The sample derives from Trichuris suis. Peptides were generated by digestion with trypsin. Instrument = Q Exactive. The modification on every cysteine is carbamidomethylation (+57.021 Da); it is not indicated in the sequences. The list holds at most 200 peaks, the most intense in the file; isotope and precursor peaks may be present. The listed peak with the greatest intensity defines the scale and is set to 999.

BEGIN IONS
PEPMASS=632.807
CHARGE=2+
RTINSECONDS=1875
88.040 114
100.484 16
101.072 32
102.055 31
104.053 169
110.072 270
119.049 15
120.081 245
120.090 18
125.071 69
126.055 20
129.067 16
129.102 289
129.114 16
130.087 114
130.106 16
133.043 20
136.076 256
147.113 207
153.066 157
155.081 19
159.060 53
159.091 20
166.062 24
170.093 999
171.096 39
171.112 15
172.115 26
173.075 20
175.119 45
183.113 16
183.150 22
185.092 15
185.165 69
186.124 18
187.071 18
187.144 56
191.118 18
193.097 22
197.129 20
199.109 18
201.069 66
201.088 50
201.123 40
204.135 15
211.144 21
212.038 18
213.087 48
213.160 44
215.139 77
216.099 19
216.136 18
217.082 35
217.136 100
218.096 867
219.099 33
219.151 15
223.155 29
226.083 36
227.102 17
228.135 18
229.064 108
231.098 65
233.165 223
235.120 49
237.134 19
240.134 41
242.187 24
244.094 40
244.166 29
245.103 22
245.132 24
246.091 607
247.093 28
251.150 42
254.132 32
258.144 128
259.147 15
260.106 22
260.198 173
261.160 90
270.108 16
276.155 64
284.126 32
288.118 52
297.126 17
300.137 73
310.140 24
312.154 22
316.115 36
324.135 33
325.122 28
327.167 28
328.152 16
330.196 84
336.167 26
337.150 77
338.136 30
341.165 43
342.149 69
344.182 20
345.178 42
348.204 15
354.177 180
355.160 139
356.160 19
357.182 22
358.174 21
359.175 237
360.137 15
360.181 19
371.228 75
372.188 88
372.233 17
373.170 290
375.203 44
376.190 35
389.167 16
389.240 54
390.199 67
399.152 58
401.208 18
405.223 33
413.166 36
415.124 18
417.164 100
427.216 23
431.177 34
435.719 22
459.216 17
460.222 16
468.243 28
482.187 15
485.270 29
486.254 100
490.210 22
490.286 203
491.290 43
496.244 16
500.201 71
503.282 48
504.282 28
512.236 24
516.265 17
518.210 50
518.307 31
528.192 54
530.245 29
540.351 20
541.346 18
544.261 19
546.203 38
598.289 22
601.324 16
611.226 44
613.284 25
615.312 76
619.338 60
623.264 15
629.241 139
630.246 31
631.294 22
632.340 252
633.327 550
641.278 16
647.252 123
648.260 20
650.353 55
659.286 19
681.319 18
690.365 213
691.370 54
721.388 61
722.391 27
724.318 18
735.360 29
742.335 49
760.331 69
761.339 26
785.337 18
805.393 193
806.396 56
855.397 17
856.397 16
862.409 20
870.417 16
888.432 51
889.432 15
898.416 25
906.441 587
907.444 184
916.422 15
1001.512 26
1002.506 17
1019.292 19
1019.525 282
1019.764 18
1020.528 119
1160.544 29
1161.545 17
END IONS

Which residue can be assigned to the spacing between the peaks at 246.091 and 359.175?
The interval measures 113.084 and matches leucine or isoleucine (L/I), residue mass 113.084.

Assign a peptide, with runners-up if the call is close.
NMITDAETEIK
Certainty: confident
Other candidates: none close

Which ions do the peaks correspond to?
y1 +K at 147.11, y2 +I at 260.20, y3 +E at 389.24, y4 +T at 490.29, y6 +AE at 690.37, y7 +D at 805.39, y8 +T at 906.44, y9 +I at 1019.53, b2 +NM at 246.09, b3 +I at 359.18, y1-H2O at 129.10, y1-NH3 at 130.09, y2-H2O at 242.19, y3-H2O at 371.23, y5-H2O at 601.32, y8-H2O at 888.43, y9-H2O at 1001.51, b2-NH3 at 229.06, b3-H2O at 341.17, b3-NH3 at 342.15, a2 at 218.10, internal TDA-H2O at 270.11, internal TDA at 288.12, internal DAE at 316.12, internal TEI at 344.18, internal TDAE at 417.16, internal AETE at 431.18, Imm-D at 88.04, Imm-E at 102.06, Imm-M at 104.05, y1-H2O M+1 at 130.11, a2 M+1 at 219.10, b2 M+1 at 247.09, b3 M+1 at 360.18, y3-H2O M+1 at 372.23, y4 M+1 at 491.29, y6 M+1 at 691.37, y7 M+1 at 806.40, y8-H2O M+1 at 889.43, y8 M+1 at 907.44, y9 M+1 at 1020.53

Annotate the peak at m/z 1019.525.
The peak at m/z 1019.525 belongs to y9, i.e. the last 9 residues (ITDAETEIK), charge 1+.

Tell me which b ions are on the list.
b2 and b3.

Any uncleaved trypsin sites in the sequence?
None were missed.